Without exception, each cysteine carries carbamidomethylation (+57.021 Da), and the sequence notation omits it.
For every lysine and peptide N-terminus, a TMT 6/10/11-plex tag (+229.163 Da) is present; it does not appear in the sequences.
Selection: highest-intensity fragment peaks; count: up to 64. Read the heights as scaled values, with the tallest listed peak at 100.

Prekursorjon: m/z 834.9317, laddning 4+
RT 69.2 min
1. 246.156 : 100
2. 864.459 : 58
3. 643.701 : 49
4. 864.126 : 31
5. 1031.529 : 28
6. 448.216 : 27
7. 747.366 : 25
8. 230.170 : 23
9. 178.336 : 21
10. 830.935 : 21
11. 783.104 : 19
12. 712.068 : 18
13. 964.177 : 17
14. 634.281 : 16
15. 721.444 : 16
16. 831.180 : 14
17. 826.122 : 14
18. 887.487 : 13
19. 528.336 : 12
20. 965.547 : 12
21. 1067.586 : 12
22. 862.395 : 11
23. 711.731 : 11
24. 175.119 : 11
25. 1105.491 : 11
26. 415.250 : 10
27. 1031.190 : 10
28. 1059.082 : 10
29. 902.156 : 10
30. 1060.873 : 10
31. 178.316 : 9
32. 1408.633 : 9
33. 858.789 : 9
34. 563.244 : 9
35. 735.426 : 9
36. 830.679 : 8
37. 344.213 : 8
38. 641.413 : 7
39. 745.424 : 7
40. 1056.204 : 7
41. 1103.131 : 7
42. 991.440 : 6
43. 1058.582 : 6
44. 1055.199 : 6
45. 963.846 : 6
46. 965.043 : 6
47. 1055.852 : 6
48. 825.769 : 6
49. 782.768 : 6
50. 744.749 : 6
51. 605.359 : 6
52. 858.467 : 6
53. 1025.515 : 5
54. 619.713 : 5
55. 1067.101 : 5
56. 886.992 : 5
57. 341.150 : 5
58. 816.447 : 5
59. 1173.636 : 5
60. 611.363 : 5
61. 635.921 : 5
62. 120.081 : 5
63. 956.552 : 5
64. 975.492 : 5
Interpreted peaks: 175.119 is y1; 246.156 is y2; 448.216 is y4; 563.244 is y5; 634.281 is y6; 747.366 is y7; 862.395 is y8; 991.440 is y9; 1105.491 is y10; 1408.633 is y13; 344.213 is b1; 415.250 is b2; 528.336 is b3; 641.413 is b4; 721.444 is b10^2; 605.359 is b13^3; 965.043 is b14^2; 643.701 is b14^3; 1067.101 is b16^2; 711.731 is b16^3; 744.749 is b17^3; 1173.636 is b18^2; 782.768 is b18^3; 825.769 is b19^3; 864.126 is b20^3; 963.846 is b23^3; 1031.190 is b25^3; 1058.582 is b16-17^2; 830.679 is parent-17^4; 120.081 is imm(F); 230.170 is tag ion; 712.068 is b16^3 iso1; 830.935 is parent-17^4 iso1; 831.180 is parent-17^4 iso2; 864.459 is b20^3 iso1; 964.177 is b23^3 iso1; 965.547 is b14^2 iso1; 1031.529 is b25^3 iso1; 1059.082 is b16-17^2 iso1
Possible peptides:
1. NALLSLAKGDRSEDFGVNEDLADSDAR (prob. 99%)
Elemental formula: C135[13C]8H232N38[15N]2O51 | Backbone bonds with an ion: 17 of 26 | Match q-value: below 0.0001 | Organism: Homo sapiens | Observed mass: 3335.698 Da

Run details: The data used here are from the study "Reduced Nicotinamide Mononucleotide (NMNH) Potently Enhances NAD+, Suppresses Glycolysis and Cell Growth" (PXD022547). The origin of the sample is Homo sapiens. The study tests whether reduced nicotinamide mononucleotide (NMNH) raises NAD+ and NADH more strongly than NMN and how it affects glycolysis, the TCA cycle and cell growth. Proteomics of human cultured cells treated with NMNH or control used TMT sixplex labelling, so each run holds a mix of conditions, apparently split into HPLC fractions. Conditions of this sample: material: cultured cells. Peptides were generated by digestion with trypsin. MS instrument: Orbitrap Fusion Lumos | fragmentation: HCD.